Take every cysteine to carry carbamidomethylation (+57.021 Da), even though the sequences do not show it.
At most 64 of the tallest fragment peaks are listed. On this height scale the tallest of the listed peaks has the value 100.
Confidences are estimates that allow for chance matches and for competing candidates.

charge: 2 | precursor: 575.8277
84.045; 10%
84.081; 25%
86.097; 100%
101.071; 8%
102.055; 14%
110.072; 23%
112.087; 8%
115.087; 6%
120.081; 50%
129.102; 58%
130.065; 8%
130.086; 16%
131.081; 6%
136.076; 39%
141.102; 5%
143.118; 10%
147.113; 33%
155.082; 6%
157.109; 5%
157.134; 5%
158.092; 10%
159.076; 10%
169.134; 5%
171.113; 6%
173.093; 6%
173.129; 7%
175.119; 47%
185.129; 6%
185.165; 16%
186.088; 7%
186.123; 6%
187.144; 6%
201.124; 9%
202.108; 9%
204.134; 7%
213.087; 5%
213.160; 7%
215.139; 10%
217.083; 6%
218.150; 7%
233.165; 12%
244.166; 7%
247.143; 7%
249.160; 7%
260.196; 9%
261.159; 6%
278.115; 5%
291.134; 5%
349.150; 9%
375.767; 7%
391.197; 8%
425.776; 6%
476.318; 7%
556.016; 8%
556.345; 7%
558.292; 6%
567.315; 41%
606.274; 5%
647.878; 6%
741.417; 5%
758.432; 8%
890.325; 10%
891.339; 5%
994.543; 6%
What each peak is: 175.119 -> y1 +R, 994.543 -> y8, 758.432 -> b6, 157.109 -> y1-H2O, 158.092 -> y1-NH3, 741.417 -> b6-NH3, 567.315 -> p-NH3++, 84.045 -> Q-NH3 immonium, 86.097 -> L/I immonium, 101.071 -> Q immonium, 112.087 -> R-NH3 immonium, 120.081 -> F immonium
Ranked matches:
1) RFNQVLFAR (highly likely, 90%)
Modifications: none; Formula: C53H83N17O12; Mass error: +0.1 ppm; Backbone bonds with an ion: 3 of 8; Protein's organism: Ectocarpus siliculosus; Residues whose order the peaks leave open: F2-L6, F7-A8

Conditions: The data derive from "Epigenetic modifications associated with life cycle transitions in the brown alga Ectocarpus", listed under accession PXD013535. organism=Ectocarpus siliculosus. The digest was prepared with trypsin. Fragmentation was carried out by HCD, with Q Exactive HF-X as the instrument.